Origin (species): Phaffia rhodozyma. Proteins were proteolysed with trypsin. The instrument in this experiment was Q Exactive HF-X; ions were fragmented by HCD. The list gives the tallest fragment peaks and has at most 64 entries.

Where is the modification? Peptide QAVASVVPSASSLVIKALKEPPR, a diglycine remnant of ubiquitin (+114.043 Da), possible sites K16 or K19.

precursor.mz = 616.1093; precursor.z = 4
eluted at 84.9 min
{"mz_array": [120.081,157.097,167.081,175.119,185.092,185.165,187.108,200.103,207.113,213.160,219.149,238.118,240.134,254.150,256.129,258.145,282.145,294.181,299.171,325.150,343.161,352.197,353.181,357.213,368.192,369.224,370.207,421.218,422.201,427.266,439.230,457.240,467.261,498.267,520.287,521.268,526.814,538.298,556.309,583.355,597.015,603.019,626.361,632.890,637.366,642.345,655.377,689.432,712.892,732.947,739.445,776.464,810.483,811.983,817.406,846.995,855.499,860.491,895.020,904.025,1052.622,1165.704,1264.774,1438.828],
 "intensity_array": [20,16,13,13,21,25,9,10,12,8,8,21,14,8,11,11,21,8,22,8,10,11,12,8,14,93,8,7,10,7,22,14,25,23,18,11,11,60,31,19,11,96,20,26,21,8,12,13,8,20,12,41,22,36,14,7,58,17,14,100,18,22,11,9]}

A fit to y5 at 626.361, y6 at 739.445 and y7 at 810.483 is obtained with K16 and not with K19. So it is K16: QAVASVVPSASSLVIK[GG]ALKEPPR.

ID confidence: 99%
Peak labels: 175.119 is y1, 369.224 is y3, 498.267 is y4, 626.361 is y5, 739.445 is y6, 810.483 is y7, 1052.622 is y8, 526.814 is y8++, 1165.704 is y9, 583.355 is y9++, 1264.774 is y10, 632.890 is y10++, 689.432 is y11++, 732.947 is y12++, 776.464 is y13++, 811.983 is y14++, 855.499 is y15++, 904.025 is y16++, 603.019 is y16+++, 200.103 is b2, 299.171 is b3, 370.207 is b4, 457.240 is b5, 556.309 is b6, 655.377 is b7, 895.020 is y16-H2O++, 282.145 is b3-NH3, 352.197 is b4-H2O, 353.181 is b4-NH3, 439.230 is b5-H2O, 538.298 is b6-H2O, 637.366 is b7-H2O, 157.097 is internal PS-CO, 167.081 is internal PS-H2O, 185.092 is internal PS, 185.165 is internal LV-CO, 187.108 is internal SV, 213.160 is internal LV, 238.118 is internal PSA-H2O, 240.134 is internal KE-H2O, 256.129 is internal PSA, 258.145 is internal KE, 343.161 is internal PSAS, 357.213 is internal VASV, 427.266 is internal IK[GG]A